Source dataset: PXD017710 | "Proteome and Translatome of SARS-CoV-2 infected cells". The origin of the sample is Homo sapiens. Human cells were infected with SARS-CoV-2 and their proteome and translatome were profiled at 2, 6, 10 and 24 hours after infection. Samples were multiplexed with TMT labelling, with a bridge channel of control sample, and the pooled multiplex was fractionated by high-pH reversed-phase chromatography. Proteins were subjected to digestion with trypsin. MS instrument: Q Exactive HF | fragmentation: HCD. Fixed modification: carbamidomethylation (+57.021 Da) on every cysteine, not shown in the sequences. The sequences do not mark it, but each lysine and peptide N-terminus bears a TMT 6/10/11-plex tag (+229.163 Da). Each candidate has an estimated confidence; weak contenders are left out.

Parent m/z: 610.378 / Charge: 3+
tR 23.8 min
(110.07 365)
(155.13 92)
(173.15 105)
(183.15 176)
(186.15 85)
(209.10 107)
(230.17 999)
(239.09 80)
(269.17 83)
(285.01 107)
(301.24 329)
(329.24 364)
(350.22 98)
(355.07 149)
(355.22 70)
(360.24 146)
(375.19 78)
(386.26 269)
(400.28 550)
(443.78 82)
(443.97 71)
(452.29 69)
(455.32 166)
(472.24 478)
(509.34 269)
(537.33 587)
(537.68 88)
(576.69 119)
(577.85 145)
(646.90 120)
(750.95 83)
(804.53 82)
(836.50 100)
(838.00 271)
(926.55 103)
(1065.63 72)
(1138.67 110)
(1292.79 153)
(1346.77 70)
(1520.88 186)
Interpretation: VAHPIRPKPPSAT (0.99)
Mods: only the fixed ones
Elemental formula: C78[13C]8H143N21[15N]2O20
Calculated mass: 1828.1089 Da
Cleavages seen: 6 of 12
Protein match: Pre-mRNA-processing factor 19 (PRPF19, Q9UMS4)
Organism: Homo sapiens
Measured neutral mass: 1828.112 Da
Residues the ladder does not order: P4-R6, P7-K8, P10-T13
Explained peaks:
230.17  intact tag
537.33  b3+
400.28  b2+
472.24  y5+
110.07  imm. H
329.24  b1+
301.24  a1+
509.34  a3+
455.32  int. PK
1292.79  y10+
646.90  y10++
209.10  int. AH
926.55  y7+
750.95  y12++
269.17  b3++
443.78  b6-NH3++
375.19  y4+
1065.63  y8-NH3+
452.29  b6++